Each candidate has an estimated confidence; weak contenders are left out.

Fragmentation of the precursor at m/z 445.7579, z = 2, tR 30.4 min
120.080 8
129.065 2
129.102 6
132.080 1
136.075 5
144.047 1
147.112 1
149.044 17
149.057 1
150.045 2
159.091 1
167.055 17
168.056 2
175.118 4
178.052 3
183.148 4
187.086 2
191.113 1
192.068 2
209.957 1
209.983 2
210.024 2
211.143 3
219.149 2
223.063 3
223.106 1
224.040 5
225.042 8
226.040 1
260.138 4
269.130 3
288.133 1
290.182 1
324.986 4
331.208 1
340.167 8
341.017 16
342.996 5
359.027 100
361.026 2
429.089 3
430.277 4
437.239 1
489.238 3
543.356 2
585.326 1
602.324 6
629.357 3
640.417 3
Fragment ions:
136.075  imm. Y
175.118  y1
223.106  a2
331.208  y3
430.277  y4
437.239  precursor-NH3++
543.356  y5
640.417  y6
Assignment: YSPLVVGR - highly likely
Elemental formula: C41H67N11O11
Mass error: -1.0 ppm
Backbone bonds with an ion: 5 of 7
Order taken from the database: Y1-S2, V6-G7

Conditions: For digestion, trypsin was used. Acquisition was done on Q Exactive HF.